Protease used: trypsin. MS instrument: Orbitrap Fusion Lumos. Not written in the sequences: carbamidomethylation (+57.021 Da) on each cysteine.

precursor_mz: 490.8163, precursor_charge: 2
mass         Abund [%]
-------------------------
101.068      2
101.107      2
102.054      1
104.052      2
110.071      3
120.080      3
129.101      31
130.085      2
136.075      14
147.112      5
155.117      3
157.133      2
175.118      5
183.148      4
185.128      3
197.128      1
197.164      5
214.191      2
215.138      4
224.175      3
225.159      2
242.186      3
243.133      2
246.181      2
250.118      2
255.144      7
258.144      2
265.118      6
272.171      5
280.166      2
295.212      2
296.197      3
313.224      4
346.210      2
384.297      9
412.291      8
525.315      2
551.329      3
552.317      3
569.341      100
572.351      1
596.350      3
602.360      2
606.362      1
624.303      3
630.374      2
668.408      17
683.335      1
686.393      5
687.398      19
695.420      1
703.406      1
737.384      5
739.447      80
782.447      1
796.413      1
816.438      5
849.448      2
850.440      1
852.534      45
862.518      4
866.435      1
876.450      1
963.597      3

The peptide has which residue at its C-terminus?
Arginine [R].

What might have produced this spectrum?
1. KLAVPTVPR (prob. 0.99)

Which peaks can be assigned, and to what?
569.341 y5; 739.447 y7; 852.534 y8; 668.408 y6; 384.297 a4; 412.291 b4; 255.144 y2-NH3; 272.171 y2; 175.118 y1; 313.224 b3; 185.128 int LA; 296.197 b3-NH3; 552.317 y5-NH3; 242.186 b2; 224.175 b2-H2O; 551.329 y5-H2O; 101.107 a1; 225.159 b2-NH3; 295.212 b3-H2O; 214.191 a2; 157.133 int LA-CO; 197.128 int VP

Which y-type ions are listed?
y1, y2, y5, y6, y7 and y8.

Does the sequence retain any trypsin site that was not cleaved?
Yes, 1: after K1.